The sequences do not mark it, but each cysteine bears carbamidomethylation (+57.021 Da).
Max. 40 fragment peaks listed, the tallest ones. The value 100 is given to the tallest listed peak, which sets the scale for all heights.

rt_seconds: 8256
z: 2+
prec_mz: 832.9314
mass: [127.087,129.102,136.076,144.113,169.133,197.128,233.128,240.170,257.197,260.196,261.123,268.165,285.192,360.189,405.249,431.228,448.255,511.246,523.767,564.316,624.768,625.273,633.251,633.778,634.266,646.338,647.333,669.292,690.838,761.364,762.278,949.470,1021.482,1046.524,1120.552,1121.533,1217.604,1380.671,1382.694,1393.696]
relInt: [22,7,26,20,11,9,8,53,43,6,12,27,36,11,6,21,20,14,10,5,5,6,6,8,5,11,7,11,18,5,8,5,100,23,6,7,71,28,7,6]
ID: [Carbamyl]-KIYPVPYDQEELK (prob. 98%)
Mods: carbamylation on the N-terminus
Elemental formula: C77H117N17O24
Error: +1.5 ppm
Matched intensity: 73%
Bond coverage: 7 of 12
Neutral mass: 1663.848 Da
Matched peaks:
y2 260.196
y5 646.338
y6 761.364
y8 1021.482
y8^2 511.246
y9 1120.552
y10 1217.604
y11 1380.671
y11^2 690.838
b2 285.192
b3 448.255
y1-H2O 129.102
b2-NH3 268.165
b3-NH3 431.228
a1 144.113
a2 257.197
int. PV-CO 169.133
int. PV 197.128
int. YP-CO 233.128
int. YP 261.123
int. YPV 360.189
int. PYDQE 633.251
imm Y 136.076

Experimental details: This sample is of Homo sapiens origin. The peptides come from proteins digested with trypsin. The experiment used HCD for fragmentation.